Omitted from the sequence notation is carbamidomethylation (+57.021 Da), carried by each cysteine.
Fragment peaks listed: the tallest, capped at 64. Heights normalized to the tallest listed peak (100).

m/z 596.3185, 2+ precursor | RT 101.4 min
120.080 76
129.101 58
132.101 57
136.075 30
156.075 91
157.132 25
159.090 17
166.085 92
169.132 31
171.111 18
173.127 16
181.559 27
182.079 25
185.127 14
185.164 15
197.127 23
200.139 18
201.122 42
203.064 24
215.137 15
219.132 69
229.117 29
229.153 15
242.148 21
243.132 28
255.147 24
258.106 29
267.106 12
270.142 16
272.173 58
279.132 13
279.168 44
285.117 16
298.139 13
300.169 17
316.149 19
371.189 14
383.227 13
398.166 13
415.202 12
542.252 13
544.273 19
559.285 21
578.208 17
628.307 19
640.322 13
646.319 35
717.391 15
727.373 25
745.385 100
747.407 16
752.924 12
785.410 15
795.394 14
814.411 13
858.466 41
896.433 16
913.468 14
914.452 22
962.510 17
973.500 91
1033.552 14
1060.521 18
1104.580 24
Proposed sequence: KGMELSVLDSL, probability 99%
PTMs: none
Molecular formula: C51H90N12O18S
Protein: AP-3 complex subunit delta-1 (AP3D1, O14617)
Position in protein: 962-972
Observed mass: 1190.622 Da
Order not shown by the fragments: K1-L5
Identified fragments:
132.101 → y1
201.122 → y2-H2O
219.132 → y2
316.149 → y3-H2O
542.252 → b5-NH3
559.285 → b5
628.307 → b6-H2O
646.319 → b6
717.391 → a7
727.373 → b7-H2O
745.385 → b7
858.466 → b8
973.500 → b9
1060.521 → b10

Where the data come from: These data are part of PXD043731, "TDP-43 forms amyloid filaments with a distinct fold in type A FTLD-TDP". Sample organism: Homo sapiens. Sarkosyl-insoluble, pronase-treated TDP-43 filaments dissolved in HFIP, reduced, alkylated, chymotrypsin-digested, STAGE-tip fractionated; nanoLC C18 (HSS T3) on Orbitrap Eclipse, DDA HCD MS2. Protein digestion was performed with chymotrypsin. Measured on Orbitrap Eclipse (HCD).